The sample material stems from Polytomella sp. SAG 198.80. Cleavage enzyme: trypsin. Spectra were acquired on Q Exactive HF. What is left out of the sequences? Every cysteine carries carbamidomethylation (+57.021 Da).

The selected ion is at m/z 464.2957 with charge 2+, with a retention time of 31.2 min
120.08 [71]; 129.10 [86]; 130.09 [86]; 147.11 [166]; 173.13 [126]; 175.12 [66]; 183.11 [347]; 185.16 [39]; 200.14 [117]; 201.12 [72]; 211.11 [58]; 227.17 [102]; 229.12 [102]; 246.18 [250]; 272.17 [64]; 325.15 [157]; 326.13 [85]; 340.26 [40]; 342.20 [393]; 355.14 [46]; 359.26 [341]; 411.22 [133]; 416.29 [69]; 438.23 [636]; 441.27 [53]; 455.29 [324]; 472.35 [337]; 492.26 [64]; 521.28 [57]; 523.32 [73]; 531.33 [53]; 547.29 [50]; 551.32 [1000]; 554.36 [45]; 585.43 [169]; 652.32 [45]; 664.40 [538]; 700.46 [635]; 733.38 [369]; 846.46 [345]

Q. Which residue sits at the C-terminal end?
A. K (lysine).

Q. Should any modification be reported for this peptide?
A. No reportable modification.

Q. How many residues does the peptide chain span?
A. Number of residues: 8.

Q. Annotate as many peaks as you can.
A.
y1 147.11
y2 246.18
y3 359.26
y4 472.35
y5 585.43
y6 700.46
y1-18 129.10
y1-17 130.09
b2-17 211.11
b3-18 325.15
b3-17 326.13
b4-18 438.23
b5-18 551.32
b6-18 664.40
a2 200.14
parent-18^2 455.29
internal DL-28 201.12
internal LI 227.17
internal DL 229.12
internal LIL 340.26
internal DLI 342.20
internal VDLI 441.27

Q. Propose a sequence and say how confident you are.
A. QVDLILVK 99%

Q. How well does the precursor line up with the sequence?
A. Computed m/z 464.2973, giving -3.5 ppm error.

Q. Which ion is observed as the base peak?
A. mz=551.32; ion=b5-18; description=the first 5 residues (QVDLI), charge 1+ after loss of water

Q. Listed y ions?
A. y1, y2, y3, y4, y5 and y6.